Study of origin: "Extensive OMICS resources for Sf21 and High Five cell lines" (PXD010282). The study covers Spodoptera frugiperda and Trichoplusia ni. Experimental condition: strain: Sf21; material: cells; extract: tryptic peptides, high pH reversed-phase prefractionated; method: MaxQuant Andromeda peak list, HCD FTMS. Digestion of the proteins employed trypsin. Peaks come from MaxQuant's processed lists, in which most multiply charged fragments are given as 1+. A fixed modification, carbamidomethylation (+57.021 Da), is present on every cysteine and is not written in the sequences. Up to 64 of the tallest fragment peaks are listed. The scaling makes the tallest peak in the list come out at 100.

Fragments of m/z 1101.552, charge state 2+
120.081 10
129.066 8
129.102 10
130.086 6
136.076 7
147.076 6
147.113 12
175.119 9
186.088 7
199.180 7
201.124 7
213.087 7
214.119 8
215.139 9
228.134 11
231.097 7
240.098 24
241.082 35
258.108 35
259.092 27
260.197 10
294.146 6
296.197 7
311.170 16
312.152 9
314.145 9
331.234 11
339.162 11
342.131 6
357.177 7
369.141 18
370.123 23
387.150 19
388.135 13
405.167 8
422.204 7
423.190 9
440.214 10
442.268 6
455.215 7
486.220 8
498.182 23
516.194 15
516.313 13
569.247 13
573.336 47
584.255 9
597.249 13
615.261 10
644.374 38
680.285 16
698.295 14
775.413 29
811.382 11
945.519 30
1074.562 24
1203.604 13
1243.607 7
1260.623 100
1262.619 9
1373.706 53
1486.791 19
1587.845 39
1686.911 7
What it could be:
* EEEQVTLLGEEGLMAGGQALK (near certain)
Chemical formula: C93H156N24O35S; Theoretical neutral mass: 2201.0886 Da; Explained intensity: 81%; Backbone bonds with an ion: 17 of 20; Observed mass: 2201.089 Da; Stretches of unproven order: G12-L13, G17-Q18
Annotation: 129.07 = int. AG | 129.10 = y1-H2O | 130.09 = y1-NH3 | 147.11 = y1 | 186.09 = int. GQ | 201.12 = int. VT | 215.14 = int. TL | 228.13 = int. QV | 231.10 = a2 | 240.10 = int. EQ-H2O | 241.08 = b2-H2O | 258.11 = int. EQ | 259.09 = b2 | 260.20 = y2 | 314.15 = int. AGGQ | 331.23 = y3 | 357.18 = int. EQV | 369.14 = int. EEQ-H2O | 370.12 = b3-H2O | 387.15 = int. EEQ | 388.14 = b3 | 442.27 = y4-NH3 | 486.22 = int. EEQV | 498.18 = b4-H2O | 516.19 = b4 | 516.31 = y5 | 573.34 = y6 | 597.25 = b5-H2O | 615.26 = b5 | 644.37 = y7 | 698.30 = b6-H2O | 775.41 = y8 | 811.38 = b7-H2O | 945.52 = y10 | 1074.56 = y11 | 1203.60 = y12 | 1243.61 = y13-NH3 | 1260.62 = y13 | 1373.71 = y14 | 1486.79 = y15 | 1587.85 = y16 | 1686.91 = y17